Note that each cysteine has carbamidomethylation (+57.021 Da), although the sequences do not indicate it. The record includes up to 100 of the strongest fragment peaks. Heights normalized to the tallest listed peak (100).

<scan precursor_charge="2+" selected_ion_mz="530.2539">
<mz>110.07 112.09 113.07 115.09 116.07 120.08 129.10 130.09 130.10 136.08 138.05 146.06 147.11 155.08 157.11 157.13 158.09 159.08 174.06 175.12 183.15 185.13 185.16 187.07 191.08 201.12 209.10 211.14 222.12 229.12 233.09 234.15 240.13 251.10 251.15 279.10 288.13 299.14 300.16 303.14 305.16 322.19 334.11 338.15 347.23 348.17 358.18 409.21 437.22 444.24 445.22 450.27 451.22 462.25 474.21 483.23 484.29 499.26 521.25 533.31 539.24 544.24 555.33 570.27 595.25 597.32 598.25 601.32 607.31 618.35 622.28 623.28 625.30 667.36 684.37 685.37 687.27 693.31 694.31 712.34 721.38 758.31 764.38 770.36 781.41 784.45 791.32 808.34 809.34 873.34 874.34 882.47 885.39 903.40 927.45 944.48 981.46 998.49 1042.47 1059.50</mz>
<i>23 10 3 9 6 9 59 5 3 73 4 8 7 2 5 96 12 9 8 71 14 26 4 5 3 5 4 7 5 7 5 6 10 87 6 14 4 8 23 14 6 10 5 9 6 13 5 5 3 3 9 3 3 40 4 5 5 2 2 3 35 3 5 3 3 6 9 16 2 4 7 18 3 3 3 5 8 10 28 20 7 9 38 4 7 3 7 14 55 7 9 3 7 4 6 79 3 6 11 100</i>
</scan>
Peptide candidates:
1) DYYRPW(+3.99)R (90%)
Elemental formula: C49H66N14O13
Cleavages seen: 5 of 6
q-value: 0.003
Assigned peaks: 1059.50 -> p+, 251.10 -> a2+, 944.48 -> y6+, 136.08 -> imm Y, 175.12 -> y1+, 462.25 -> y3+, 764.38 -> y5-NH3+, 601.32 -> y4-NH3+, 279.10 -> b2+, 158.09 -> y1-NH3+, 112.09 -> imm R-NH3, 445.22 -> y3-NH3+, 885.39 -> b6+, 781.41 -> y5+, 927.45 -> y6-NH3+, 157.11 -> y1-H2O+, 618.35 -> y4+, 444.24 -> y3-H2O+, 521.25 -> p-H2O++

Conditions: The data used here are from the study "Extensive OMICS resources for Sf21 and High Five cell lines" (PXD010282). The study's record names Spodoptera frugiperda and Trichoplusia ni. Recorded for this sample: strain: Sf21; material: cells; extract: tryptic peptides, high pH reversed-phase prefractionated; method: MaxQuant Andromeda peak list, HCD FTMS. Protease used: trypsin. Multiply charged fragments may be listed at their singly charged m/z, since the data were charge-deconvoluted.